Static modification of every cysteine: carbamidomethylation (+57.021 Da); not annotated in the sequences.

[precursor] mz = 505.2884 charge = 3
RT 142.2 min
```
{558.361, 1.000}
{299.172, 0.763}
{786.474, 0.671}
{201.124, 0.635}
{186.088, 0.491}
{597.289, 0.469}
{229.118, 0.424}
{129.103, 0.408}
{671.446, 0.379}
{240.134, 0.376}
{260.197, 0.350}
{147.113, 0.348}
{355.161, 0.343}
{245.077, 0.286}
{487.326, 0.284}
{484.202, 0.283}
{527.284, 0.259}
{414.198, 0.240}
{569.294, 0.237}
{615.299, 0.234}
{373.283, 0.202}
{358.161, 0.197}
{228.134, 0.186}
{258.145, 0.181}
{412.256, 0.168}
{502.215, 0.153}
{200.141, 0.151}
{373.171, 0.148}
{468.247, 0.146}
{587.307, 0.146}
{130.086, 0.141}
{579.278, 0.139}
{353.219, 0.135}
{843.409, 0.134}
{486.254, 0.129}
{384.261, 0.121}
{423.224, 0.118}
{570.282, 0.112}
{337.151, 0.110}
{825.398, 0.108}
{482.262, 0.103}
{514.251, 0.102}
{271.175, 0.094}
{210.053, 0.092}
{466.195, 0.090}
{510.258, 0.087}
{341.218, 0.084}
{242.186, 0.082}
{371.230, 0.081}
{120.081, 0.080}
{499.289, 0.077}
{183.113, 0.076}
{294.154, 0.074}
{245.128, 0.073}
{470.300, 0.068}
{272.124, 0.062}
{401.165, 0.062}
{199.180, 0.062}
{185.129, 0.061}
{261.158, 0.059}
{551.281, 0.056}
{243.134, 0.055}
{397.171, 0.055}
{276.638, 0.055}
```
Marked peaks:
- y(1), 147.113
- y(2), 260.197
- y(3), 373.283
- y(4), 487.326
- y(5), 558.361
- y(6), 671.446
- y(7), 786.474
- b(2), 258.145
- b(3), 373.171
- b(4), 502.215
- b(5), 615.299
- b(7), 843.409
- y(1)-H2O, 129.103
- y(1)-NH3, 130.086
- y(2)-H2O, 242.186
- y(4)-NH3, 470.300
- b(2)-H2O, 240.134
- b(3)-H2O, 355.161
- b(4)-H2O, 484.202
- b(5)-H2O, 597.289
- b(7)-H2O, 825.398
- a(5), 587.307
- prec-H2O^3, 499.289
- internal IA, 185.129
- internal AN, 186.088
- internal NL-CO, 200.141
- internal LD-CO, 201.124
- internal NL, 228.134
- internal LD, 229.118
- internal EL, 243.134
- internal DE, 245.077
- internal IAN, 299.172
- internal NLL, 341.218
- internal DEL, 358.161
- internal IANL, 412.256
- internal DIAN, 414.198
- internal KDEL, 486.254
Peptide matches:
- EKDELLDIANLLK	firm, 99%
Mods: none
Chemical formula: C67H116N16O23
Precursor error: +2.3 ppm
Intensity explained: 79%
Bonds covered: 11 of 12
Protein's organism: Caenorhabditis elegans
Order not fixed by the main ion series: E1-K2

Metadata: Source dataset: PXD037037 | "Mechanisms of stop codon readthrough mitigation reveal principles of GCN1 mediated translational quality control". Species listed for the study: Caenorhabditis elegans and Homo sapiens. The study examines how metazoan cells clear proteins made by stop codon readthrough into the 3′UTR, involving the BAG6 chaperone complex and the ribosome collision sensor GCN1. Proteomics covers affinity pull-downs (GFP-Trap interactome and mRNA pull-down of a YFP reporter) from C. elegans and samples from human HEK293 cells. The enzyme used for digestion was trypsin. The spectra come from Q Exactive HF, and fragmentation was by HCD.